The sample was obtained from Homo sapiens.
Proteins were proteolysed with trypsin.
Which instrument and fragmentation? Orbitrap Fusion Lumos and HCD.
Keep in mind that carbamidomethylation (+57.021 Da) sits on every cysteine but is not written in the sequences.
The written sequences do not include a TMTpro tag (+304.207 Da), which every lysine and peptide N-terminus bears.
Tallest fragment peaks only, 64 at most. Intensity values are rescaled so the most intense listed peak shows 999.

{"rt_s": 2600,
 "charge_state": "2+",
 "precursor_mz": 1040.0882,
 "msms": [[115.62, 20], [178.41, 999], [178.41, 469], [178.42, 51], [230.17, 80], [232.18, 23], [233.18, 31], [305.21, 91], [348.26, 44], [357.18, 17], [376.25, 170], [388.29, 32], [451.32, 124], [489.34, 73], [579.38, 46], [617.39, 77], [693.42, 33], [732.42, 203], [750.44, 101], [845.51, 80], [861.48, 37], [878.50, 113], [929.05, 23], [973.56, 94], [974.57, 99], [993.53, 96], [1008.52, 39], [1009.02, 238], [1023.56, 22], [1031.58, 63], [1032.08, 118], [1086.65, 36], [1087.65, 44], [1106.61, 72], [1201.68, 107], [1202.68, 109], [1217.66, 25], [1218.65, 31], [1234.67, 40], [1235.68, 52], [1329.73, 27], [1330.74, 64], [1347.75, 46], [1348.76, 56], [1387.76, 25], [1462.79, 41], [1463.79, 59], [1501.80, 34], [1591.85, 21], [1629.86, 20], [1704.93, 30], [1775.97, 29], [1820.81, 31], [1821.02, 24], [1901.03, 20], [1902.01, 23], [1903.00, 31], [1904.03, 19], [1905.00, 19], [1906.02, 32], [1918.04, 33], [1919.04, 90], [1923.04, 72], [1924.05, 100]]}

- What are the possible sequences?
  ALQDLQLDQGNQK (0.99)

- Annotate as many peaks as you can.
  y1 = 451.32 | y2 = 579.38 | y3 = 693.42 | y4 = 750.44 | y5 = 878.50 | y6 = 993.53 | y7 = 1106.61 | y8 = 1234.67 | y9 = 1347.75 | y10 = 1462.79 | b1 = 376.25 | b2 = 489.34 | b3 = 617.39 | b4 = 732.42 | b5 = 845.51 | b6 = 973.56 | b7 = 1086.65 | b8 = 1201.68 | b9 = 1329.73 | y5-NH3 = 861.48 | y9-NH3 = 1330.74 | a1 = 348.26 | precursor-NH3++ = 1031.58 | internal-LQD = 357.18 | tag ion = 305.21 | b6 M+1 = 974.57 | precursor-NH3++ M+1 = 1032.08 | b7 M+1 = 1087.65 | b8 M+1 = 1202.68 | y8 M+1 = 1235.68 | y9 M+1 = 1348.76 | y10 M+1 = 1463.79